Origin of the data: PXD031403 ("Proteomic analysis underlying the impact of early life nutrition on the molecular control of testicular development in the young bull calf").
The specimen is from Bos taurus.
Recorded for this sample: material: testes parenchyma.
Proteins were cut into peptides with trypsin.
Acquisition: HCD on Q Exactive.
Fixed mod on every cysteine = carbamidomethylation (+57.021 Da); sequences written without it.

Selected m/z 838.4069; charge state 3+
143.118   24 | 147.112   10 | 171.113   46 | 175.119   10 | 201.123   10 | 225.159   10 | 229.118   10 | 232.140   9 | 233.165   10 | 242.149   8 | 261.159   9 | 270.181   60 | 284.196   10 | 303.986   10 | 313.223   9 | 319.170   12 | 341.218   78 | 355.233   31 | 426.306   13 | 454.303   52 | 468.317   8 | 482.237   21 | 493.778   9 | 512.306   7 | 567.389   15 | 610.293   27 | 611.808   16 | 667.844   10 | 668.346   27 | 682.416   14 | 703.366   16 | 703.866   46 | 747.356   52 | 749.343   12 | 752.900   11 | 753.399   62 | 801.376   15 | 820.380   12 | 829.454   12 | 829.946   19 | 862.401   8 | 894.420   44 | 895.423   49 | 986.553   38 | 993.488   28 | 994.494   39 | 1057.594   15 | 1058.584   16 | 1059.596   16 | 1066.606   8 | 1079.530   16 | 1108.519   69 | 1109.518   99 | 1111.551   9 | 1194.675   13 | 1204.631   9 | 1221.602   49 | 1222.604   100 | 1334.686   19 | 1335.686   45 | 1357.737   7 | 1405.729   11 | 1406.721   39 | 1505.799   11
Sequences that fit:
1. IPEIWEGHNIADYIDPDIM(ox)QK	0.55
2. SSPSRSSGPNRPQNSWRAQGGSGR	0.10
3. RVTDIIMQKM(ox)TISNMEADMNR	0.05
Peak labels (best match):
747.36	y6
147.11	y1
862.40	y7
Likely also present: AVVALIDVFHQYSGR (2+, m/z 837.95): b2 171.11, y1 175.12, y2 232.14, b3 270.18, y3 319.17, b4 341.22, b5 454.30, y4 482.24, b6 567.39, y5 610.29, b7 682.42, y7 894.42, y8 993.49, y9 1108.52, y10 1221.60, y11 1334.69, y12 1405.73